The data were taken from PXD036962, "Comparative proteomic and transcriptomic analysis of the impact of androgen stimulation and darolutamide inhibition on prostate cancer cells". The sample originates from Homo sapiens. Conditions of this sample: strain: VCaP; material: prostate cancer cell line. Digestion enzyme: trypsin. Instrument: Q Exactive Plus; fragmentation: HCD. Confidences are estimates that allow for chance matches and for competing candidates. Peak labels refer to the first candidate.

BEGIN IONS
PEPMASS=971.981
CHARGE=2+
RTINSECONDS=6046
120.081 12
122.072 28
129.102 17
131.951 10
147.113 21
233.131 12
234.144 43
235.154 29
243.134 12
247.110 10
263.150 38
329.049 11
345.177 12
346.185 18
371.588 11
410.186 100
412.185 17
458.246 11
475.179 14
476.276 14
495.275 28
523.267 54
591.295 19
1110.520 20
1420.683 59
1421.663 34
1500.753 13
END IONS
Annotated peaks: y1+ (147.113), y2+ (234.144), y4+ (476.276), y5+ (591.295), y12+ (1420.683), b3+ (410.186), b4+ (523.267), b9+ (1110.520), y1-H2O+ (129.102), y3-H2O+ (345.177), a4+ (495.275), int LE (243.134), int PDFD (475.179), imm(F) (120.081)
Sequence: (+27.99)-HLMLPDFDLLEDIESK
How sure: 40%
Neutral mass: 1941.947 Da